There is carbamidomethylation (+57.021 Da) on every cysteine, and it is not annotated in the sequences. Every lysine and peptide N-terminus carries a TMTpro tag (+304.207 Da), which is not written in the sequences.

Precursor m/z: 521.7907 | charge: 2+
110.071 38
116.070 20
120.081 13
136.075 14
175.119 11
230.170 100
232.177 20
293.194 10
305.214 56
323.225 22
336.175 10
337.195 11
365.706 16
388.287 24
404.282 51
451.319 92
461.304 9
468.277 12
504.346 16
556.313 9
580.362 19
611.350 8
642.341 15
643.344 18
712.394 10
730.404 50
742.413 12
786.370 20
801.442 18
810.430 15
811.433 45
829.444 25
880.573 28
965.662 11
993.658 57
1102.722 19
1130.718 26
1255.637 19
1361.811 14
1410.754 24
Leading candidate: YSSVSVP (prob. 85%)
PTMs: only the fixed ones | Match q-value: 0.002 | Protein: Proteasome subunit beta type-5 (Psmb5, O55234) | Residues: 258-264 | Observed mass: 1041.567 Da
Fragment annotation: 116.070 -> y_1+ | 468.277 -> b_1+ | 642.341 -> b_3+ | 810.430 -> b_5-H2O+ | 136.075 -> imm Y | 305.214 -> whole tag

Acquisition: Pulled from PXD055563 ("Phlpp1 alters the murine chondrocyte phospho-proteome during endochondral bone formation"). Biological source: Mus musculus. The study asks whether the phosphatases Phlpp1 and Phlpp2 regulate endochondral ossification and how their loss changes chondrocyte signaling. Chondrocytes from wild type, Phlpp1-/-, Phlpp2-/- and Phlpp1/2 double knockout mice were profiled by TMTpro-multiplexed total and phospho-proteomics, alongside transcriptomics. Sample details: material: chondrocytes; extract: total protein (unenriched); fraction: 01. The peptides come from proteins digested with trypsin. Instrument: Orbitrap Fusion Lumos.